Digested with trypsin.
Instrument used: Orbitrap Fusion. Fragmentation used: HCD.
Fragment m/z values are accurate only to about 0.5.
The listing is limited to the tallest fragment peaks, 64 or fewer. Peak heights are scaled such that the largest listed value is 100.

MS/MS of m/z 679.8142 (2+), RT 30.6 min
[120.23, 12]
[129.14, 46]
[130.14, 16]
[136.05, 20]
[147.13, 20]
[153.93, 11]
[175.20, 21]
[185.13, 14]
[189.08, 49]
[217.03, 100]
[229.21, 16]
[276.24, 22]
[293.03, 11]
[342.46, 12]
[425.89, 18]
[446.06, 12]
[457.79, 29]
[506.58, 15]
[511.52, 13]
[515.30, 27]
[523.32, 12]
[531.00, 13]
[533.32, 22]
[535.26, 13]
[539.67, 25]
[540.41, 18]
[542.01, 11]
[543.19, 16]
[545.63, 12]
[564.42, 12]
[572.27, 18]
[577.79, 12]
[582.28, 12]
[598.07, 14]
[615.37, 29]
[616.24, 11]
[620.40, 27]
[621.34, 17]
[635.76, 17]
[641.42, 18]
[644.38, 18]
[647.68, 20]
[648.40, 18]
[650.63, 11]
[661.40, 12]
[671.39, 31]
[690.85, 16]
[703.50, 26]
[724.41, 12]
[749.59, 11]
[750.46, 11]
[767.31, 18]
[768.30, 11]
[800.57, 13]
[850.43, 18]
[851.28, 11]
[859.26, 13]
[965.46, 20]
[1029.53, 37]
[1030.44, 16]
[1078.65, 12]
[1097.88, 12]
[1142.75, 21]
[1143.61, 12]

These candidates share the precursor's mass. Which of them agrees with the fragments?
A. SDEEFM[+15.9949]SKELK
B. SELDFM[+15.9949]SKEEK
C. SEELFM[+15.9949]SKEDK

The answer is SELDFM[+15.9949]SKEEK, option B. Totals of matched b and y ions: 1 for A, 11 for B and 4 for C.

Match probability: 0.99
Peak annotations: 147.13 -> y1 +K, 276.24 -> y2 +E, 533.32 -> y4 +KE, 620.40 -> y5 +S, 767.31 -> y6 +M[+15.9949], 457.79 -> y7^2+ +F, 1029.53 -> y8 +D, 217.03 -> b2 +SE, 129.14 -> y1-H2O, 189.08 -> a2, 515.30 -> y4-H2O or y8^2+, 120.23 -> imm F, 768.30 -> y6 13C, 1030.44 -> y8 13C